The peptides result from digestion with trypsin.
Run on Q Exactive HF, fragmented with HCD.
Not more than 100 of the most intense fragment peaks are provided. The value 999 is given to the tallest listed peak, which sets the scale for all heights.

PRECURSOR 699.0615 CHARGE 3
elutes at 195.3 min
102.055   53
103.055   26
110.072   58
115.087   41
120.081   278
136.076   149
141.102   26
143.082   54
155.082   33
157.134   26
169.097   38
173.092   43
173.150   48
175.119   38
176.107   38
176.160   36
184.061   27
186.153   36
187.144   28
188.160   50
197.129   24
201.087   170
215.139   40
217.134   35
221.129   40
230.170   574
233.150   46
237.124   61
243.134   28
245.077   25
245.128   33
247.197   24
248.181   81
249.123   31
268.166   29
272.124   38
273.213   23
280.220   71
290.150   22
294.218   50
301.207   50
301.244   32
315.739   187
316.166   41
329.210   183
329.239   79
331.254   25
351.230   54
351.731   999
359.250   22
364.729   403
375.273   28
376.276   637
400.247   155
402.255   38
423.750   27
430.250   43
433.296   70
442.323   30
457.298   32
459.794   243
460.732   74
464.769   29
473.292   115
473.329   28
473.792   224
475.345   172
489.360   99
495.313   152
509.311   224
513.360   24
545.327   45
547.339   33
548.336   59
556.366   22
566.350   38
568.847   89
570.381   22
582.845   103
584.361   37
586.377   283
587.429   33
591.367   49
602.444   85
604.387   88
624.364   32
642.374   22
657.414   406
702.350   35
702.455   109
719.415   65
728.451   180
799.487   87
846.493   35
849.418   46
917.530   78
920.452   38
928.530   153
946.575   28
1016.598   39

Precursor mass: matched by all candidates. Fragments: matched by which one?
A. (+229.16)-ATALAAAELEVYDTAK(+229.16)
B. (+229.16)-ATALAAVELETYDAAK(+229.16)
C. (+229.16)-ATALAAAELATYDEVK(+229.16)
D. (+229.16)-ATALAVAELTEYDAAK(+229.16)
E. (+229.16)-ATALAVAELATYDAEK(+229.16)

Best fit: C

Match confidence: 0.99
Marked peaks: {"102.055": "immonium E", "136.076": "immonium Y", "230.170": "intact tag", "272.124": "internal AAE", "273.213": "a(1)", "301.207": "b(1)", "359.250": "y(1)-NH3", "376.276": "y(1)", "402.255": "b(2)", "473.292": "b(3)", "475.345": "y(2)", "586.377": "b(4)", "604.387": "y(3)", "657.414": "b(5)", "719.415": "y(4)", "728.451": "b(6)", "799.487": "b(7)", "928.530": "b(8)"}
Likely interfering peptide: (+229.16)-VLAGEFAVVNQHLLK(+229.16), 3+, precursor 699.43. Ions: b(2) 442.323, y(2) 489.360, b(3) 513.360, b(4) 570.381, y(3) 602.444, b(6) 846.493, b(7) 917.530, b(8) 1016.598